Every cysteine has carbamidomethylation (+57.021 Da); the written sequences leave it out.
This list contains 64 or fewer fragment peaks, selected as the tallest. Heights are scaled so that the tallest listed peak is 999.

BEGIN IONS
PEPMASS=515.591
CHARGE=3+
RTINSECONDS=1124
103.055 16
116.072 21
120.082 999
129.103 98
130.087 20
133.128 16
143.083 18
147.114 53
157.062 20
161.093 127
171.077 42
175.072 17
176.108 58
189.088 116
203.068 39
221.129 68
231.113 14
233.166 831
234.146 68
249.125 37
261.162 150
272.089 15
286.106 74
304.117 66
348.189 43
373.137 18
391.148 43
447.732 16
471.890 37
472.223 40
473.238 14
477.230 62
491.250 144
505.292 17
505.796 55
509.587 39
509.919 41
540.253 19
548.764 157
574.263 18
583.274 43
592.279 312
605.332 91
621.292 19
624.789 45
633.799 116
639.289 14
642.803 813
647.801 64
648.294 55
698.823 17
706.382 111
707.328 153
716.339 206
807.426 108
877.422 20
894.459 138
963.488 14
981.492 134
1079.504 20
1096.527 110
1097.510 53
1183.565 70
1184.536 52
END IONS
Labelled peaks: y1+ 147.114, y2+ 234.146, y3+ 348.189, y4+ 477.230, y5+ 605.332, y6+ 706.382, y7+ 807.426, y8+ 894.459, y8++ 447.732, y9+ 981.492, y9++ 491.250, y10+ 1096.527, y10++ 548.764, y11++ 592.279, y12++ 642.803, y13++ 716.339, b2+ 261.162, y1-H2O+ 129.103, y1-NH3+ 130.087, y9-H2O+ 963.488, y10-NH3++ 540.253, y11-H2O++ 583.274, y12-H2O++ 633.799, y13-H2O++ 707.328, b12-NH3++ 647.801, a2+ 233.166, p-H2O+++ 509.587, p-NH3+++ 509.919, internal SS-H2O 157.062, internal TS-CO 161.093, internal TS-H2O 171.077, internal SS 175.072, internal TS 189.088, internal SD 203.068, internal FT-CO 221.129, internal FT-H2O 231.113, internal FT 249.125, internal TSD-H2O 286.106, internal TSD 304.117, internal TSDS 391.148, internal TKEN 473.238, immonium F 120.082
Top candidate: LFTSDSSTTKENSK (confidence 99%)
Modifications: none | Elemental formula: C64H105N17O27 | Calculated monoisotopic mass: 1543.7366 Da | Bond coverage: 13 of 13 | Protein's organism: Homo sapiens | Stretches of unproven order: none

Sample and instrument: Sample from Homo sapiens. The sample: extract: whole proteome; method: triplex SILAC (light/medium/heavy), basic reversed-phase fractionation, Q Exactive; silac mix: light DMSO, medium lenalidomide 1 uM, heavy lenalidomide 10 uM; fraction: 21. Protein digestion was performed with trypsin. MS2 fragmentation method: HCD.